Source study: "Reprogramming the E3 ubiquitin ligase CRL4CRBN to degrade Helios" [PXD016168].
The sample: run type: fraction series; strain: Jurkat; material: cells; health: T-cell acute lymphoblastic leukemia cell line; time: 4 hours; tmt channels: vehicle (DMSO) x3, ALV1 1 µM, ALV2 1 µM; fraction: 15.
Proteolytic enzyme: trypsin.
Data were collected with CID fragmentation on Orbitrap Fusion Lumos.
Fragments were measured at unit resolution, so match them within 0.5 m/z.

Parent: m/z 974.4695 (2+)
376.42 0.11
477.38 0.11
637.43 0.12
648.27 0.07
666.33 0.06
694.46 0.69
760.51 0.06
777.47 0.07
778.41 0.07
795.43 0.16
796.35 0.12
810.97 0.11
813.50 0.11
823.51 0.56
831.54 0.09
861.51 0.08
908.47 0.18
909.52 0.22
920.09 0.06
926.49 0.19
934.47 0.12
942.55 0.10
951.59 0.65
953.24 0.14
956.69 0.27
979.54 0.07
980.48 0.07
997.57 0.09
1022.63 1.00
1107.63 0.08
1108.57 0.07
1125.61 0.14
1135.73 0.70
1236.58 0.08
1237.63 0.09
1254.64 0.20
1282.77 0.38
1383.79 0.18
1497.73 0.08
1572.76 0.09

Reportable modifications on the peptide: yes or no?
Yes. Present: carbamidomethylation on C13 and a TMT 6/10/11-plex tag on K15.

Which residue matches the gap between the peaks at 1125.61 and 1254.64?
The peaks are 129.03 apart, matching glutamate (E) with residue mass 129.04.

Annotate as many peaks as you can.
[(376.42, "y1 +K[TMT6plex]"), (477.38, "y2 +T"), (637.43, "y3 +C[Carbamidomethyl]"), (694.46, "y4 +G"), (823.51, "y5 +E"), (951.59, "y6 +Q"), (1022.63, "y7 +A"), (1135.73, "y8 +L"), (1282.77, "y9 +F"), (1383.79, "y10 +T"), (1497.73, "y11 +N"), (666.33, "b6"), (813.50, "b7 +F"), (926.49, "b8 +L"), (997.57, "b9 +A"), (1125.61, "b10 +Q"), (1254.64, "b11 +E"), (1572.76, "b14 +GC[Carbamidomethyl]T"), (934.47, "y6-NH3"), (648.27, "b6-H2O"), (795.43, "b7-H2O"), (908.47, "b8-H2O"), (909.52, "b8-NH3"), (979.54, "b9-H2O"), (980.48, "b9-NH3"), (1107.63, "b10-H2O"), (1236.58, "b11-H2O"), (1237.63, "b11-NH3")]

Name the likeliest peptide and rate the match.
* TSDFNTFLAQEGC[Carbamidomethyl]TK[TMT6plex] (confidence 0.99)

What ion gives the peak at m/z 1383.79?
The peak at m/z 1383.79 belongs to y10, i.e. the last 10 residues (TFLAQEGCTK), charge 1+.

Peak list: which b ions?
b6, b7, b8, b9, b10, b11 and b14.

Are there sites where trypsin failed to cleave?
None.

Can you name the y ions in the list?
y1, y2, y3, y4, y5, y6, y7, y8, y9, y10 and y11.